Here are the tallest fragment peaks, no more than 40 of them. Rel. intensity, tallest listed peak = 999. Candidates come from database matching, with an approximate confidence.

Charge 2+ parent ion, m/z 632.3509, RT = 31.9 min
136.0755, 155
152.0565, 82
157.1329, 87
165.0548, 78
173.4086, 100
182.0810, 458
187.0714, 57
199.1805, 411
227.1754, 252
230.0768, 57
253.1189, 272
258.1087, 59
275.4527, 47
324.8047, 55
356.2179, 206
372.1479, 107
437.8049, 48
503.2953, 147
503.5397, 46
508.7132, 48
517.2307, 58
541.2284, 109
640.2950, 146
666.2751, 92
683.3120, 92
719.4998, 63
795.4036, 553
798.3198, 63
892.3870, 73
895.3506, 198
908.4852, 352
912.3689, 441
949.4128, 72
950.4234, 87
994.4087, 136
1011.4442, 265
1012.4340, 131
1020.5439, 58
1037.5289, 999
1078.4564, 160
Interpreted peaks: 503.2953 = y_5; 795.4036 = y_7; 908.4852 = y_8; 1037.5289 = y_9; 227.1754 = b_2; 356.2179 = b_3; 199.1805 = a_2; 136.0755 = imm. Y
Plausible peptides:
#1 LIELYESGAIR: fairly high
Modified residues: none; Formula: C57H94N14O18; Precursor mass error: +0.2 ppm; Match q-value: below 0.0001; Protein match: Methionine--tRNA ligase (metG, A0A0D8FYT4); Residues: 170-180; Residues whose order the peaks leave open: Y5-E6, S7-R11

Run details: Organism of origin: Ferrimicrobium acidiphilum DSM 19497. Conditions of this sample: strain: DSM 19497; material: cells. The digest was prepared with trypsin. Mass spectrometer: Orbitrap Fusion. Fragmentation method: HCD.